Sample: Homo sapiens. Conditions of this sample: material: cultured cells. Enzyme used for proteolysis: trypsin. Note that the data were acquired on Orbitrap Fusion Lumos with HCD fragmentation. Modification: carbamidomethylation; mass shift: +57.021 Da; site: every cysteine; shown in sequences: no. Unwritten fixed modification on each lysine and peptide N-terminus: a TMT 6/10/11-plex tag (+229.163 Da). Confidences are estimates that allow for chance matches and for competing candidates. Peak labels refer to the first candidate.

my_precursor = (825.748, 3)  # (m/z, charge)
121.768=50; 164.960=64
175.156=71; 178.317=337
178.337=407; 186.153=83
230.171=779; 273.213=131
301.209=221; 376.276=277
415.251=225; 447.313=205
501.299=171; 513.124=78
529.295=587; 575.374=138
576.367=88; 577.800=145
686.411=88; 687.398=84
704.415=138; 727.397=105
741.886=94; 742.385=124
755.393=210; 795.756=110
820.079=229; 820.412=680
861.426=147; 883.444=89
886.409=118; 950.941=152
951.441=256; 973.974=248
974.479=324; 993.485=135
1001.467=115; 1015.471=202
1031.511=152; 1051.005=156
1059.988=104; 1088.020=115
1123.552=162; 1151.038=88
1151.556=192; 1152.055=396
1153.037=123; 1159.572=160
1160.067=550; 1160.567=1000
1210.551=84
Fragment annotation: cleaved tag (230.171), b3 (529.295), y14^2 iso1 (974.479), y1 (376.276), b14^2 iso1 (951.441), y14^2 (973.974), p-17^3 (820.079), b2 (415.251), b1 (301.209), b5 (755.393), y2 (447.313), a3 (501.299), b14^2 (950.941), y4 (704.415), y3 (575.374), y6 (993.485), a1 (273.213), b11^2 iso1 (742.385), b13^2 (886.409), y16^2 (1088.020), a5 (727.397), b11^2 (741.886), b6 (883.444), y4-18 (686.411), y4-17 (687.398)
Proposed peptide: ANNPEQNRLSECEEQAK (0.99)
Modified residues: only the fixed ones | Calculated mass: 2474.2225 Da | Share of listed intensity explained: 48% | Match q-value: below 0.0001 | Protein match: Staphylococcal nuclease domain-containing protein 1 (SND1, Q7KZF4) | Position in protein: 141-157 | Organism: Homo sapiens